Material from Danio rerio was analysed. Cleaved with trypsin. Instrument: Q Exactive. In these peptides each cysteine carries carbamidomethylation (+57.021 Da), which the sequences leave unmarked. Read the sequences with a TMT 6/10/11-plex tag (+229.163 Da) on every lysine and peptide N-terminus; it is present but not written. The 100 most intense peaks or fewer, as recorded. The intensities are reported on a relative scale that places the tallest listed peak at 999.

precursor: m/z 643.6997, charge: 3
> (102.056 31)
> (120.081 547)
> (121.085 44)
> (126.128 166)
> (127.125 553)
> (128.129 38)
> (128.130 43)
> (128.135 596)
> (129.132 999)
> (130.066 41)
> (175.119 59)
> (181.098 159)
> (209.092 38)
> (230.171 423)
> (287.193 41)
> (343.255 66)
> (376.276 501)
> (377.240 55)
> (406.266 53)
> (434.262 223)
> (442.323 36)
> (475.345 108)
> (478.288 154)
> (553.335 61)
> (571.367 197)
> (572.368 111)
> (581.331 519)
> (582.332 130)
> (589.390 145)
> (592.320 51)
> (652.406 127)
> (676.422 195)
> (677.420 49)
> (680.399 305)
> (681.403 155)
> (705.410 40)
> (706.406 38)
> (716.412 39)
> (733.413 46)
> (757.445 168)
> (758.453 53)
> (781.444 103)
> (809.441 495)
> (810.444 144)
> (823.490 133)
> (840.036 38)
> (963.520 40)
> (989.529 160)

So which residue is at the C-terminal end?
K, lysine.

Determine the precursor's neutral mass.
Mass (neutral) 1928.077 Da, computed as (m/z − 1.00728) × 3.

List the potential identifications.
GFFVEPTVFSNVK
Assignment confidence: near certain

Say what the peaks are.
102.056 -> E immonium, 120.081 -> F immonium, 121.085 -> F immonium+i, 126.128 -> reporter ion, 127.125 -> reporter ion, 128.129 -> reporter ion, 128.130 -> reporter ion, 128.135 -> reporter ion, 129.132 -> reporter ion, 230.171 -> cleaved tag, 287.193 -> b1, 376.276 -> y1, 406.266 -> a2, 434.262 -> b2, 475.345 -> y2, 553.335 -> a3, 581.331 -> b3, 582.332 -> b3+i, 589.390 -> y3, 652.406 -> a4, 676.422 -> y4, 677.420 -> y4+i, 680.399 -> b4, 681.403 -> b4+i, 781.444 -> a5, 809.441 -> b5, 810.444 -> b5+i, 823.490 -> y5, 989.529 -> b7-H2O

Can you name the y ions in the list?
y1, y2, y3, y4 and y5.